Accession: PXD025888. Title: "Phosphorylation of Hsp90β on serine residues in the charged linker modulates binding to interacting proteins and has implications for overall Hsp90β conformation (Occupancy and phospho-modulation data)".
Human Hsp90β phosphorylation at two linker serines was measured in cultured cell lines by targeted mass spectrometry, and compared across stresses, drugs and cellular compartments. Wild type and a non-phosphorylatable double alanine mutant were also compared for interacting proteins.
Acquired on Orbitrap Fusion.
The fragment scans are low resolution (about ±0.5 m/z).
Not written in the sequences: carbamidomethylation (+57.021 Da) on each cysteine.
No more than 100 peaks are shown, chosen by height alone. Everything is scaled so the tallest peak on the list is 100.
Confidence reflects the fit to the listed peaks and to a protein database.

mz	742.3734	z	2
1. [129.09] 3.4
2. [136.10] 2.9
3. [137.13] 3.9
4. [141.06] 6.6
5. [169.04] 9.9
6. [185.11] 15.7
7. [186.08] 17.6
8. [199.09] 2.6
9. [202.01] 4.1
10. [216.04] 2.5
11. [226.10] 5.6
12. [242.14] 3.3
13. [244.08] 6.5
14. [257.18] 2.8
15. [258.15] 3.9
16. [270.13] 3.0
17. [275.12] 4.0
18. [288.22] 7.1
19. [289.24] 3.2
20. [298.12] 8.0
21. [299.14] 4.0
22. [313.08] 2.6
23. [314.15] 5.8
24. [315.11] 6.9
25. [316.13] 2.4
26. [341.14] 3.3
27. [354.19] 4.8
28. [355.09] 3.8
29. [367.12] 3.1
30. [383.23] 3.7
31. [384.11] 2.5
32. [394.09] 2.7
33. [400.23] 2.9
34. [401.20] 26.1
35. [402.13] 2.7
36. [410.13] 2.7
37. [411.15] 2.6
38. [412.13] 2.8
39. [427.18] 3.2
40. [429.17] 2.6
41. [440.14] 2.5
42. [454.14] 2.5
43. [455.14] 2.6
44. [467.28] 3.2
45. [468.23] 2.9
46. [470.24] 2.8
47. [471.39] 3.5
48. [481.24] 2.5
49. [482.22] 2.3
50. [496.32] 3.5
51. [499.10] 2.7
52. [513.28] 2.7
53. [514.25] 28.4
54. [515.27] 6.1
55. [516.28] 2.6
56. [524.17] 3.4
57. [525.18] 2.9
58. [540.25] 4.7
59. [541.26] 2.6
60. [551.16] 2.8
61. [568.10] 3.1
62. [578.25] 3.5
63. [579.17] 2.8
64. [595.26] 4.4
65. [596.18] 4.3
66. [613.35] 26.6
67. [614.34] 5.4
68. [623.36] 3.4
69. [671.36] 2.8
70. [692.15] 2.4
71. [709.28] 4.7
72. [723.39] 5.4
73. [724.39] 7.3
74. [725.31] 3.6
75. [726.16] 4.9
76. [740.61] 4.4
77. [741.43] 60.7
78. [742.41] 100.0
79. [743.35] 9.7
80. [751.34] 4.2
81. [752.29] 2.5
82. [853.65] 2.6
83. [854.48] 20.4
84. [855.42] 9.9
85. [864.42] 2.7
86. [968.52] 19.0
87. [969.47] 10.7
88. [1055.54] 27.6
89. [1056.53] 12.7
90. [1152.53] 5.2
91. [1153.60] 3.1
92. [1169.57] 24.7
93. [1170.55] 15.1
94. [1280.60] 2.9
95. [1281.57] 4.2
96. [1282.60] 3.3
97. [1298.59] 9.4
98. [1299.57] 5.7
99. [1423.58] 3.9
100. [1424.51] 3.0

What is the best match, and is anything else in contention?
* ANENSNIQVLSER[Label:13C(6)15N(4)]: 99%

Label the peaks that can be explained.
y1 185.11, y2 314.15, y3 401.20, y4 514.25, y5 613.35, y7 854.48, y8 968.52, y9 1055.54, y10 1169.57, y11 1298.59, b2 186.08, b3 315.11, b4 429.17, y6-H2O 723.39, y6-NH3 724.39, y11-H2O 1280.60, b2-NH3 169.04, b3-NH3 298.12, b4-NH3 412.13, b5-NH3 499.10, y3 isotope 402.13, y4 isotope 515.27, y5 isotope 614.34, y7 isotope 855.42, y8 isotope 969.47, y9 isotope 1056.53